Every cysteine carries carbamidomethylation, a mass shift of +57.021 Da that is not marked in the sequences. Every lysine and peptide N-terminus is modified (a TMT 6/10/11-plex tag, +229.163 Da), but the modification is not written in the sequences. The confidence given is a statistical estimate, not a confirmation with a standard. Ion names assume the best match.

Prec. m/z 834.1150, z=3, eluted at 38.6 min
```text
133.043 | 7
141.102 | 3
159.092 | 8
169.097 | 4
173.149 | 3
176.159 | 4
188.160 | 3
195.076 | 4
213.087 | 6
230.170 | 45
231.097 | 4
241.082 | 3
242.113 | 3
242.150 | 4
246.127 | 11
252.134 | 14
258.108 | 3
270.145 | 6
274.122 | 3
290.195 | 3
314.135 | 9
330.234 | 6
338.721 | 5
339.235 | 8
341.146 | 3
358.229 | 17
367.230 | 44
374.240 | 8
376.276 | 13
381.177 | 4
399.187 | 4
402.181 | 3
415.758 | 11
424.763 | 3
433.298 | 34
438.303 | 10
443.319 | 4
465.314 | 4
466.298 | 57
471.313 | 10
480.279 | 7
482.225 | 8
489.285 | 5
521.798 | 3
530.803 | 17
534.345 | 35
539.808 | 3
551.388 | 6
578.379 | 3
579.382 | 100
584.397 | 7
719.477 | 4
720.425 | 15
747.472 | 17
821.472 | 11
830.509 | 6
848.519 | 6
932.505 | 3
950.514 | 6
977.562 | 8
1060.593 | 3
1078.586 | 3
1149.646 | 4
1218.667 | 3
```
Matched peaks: 376.28 (y(1)), 433.30 (y(2)), 534.35 (y(3)), 720.43 (y(4)), 821.47 (y(5)), 950.51 (y(6)), 367.23 (b(1)), 466.30 (b(2)), 579.38 (b(3)), 290.20 (b(3)++), 338.72 (b(4)++), 747.47 (b(5)), 374.24 (b(5)++), 848.52 (b(6)), 424.76 (b(6)++), 977.56 (b(7)), 489.29 (b(7)++), 539.81 (b(8)++), 1149.65 (b(9)), 932.51 (y(6)-H2O), 830.51 (b(6)-H2O), 415.76 (b(6)-H2O++), 480.28 (b(7)-H2O++), 1060.59 (b(8)-H2O), 530.80 (b(8)-H2O++), 339.24 (a(1)), 438.30 (a(2)), 551.39 (a(3)), 719.48 (a(5)), 141.10 (internal PA-CO), 169.10 (internal PA), 213.09 (internal TE-H2O), 231.10 (internal TE), 242.15 (internal LQ), 246.13 (internal CL-CO), 252.13 (internal PAT-H2O), 258.11 (internal QE), 270.15 (internal PAT), 274.12 (internal CL), 399.19 (internal PATE), 402.18 (internal CLQ), 133.04 (immonium C(cam)), 159.09 (immonium W), 230.17 (cleaved tag)
Assignment: HVLPATETACLQETWTGK (99%)
Molecular formula: C105[13C]8H180N26[15N]2O33S
Calculated monoisotopic mass: 2499.3197 Da
Share of listed intensity explained: 85%
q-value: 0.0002
Observed mass: 2499.323 Da

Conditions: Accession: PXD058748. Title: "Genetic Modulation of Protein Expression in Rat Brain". Species sampled: Rattus norvegicus. For digestion, trypsin was used. Measured on Orbitrap Fusion (HCD).